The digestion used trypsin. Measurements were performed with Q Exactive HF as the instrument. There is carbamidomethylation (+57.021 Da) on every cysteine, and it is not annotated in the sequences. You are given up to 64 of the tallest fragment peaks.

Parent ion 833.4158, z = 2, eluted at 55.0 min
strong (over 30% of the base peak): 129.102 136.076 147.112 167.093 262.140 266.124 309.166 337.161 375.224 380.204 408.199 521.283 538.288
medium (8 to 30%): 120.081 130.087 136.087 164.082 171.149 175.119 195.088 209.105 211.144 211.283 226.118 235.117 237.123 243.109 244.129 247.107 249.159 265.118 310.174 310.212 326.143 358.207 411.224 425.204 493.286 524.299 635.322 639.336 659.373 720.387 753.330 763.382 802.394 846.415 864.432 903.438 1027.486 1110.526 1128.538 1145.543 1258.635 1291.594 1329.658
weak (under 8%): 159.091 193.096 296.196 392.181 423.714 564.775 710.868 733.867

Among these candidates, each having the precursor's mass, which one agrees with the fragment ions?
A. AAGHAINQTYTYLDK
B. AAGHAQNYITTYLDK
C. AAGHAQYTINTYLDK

The answer is AAGHAINQTYTYLDK, option A.

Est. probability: 0.99
Peak labels:
- 136.08: imm Y
- 408.20: b_5
- 337.16: b_4
- 309.17: b_7-H2O 2+
- 262.14: y_2
- 380.20: a_5
- 147.11: y_1
- 129.10: y_1-H2O
- 375.22: y_3
- 521.28: b_6
- 538.29: y_4
- 167.09: GH-CO internal
- 266.12: AGH internal
- 130.09: y_1-NH3
- 1145.54: y_9
- 195.09: GH internal
- 639.34: y_5
- 1329.66: y_11
- 1110.53: b_11-H2O
- 1258.64: y_10
- 1128.54: b_11
- 802.39: y_6
- 209.11: HA internal
- 763.38: b_8
- 237.12: TY-CO internal
- 243.11: NQ internal
- 864.43: b_9
- 903.44: y_7
- 265.12: TY internal
- 493.29: a_6
- 244.13: y_2-H2O
- 846.42: b_9-H2O
- 635.32: b_7
- 1291.59: b_12
- 247.11: TY-H2O internal
- 1027.49: b_10
- 392.18: YLD internal
- 564.78: b_11 2+
- 423.71: b_9-H2O 2+
- 733.87: y_12 2+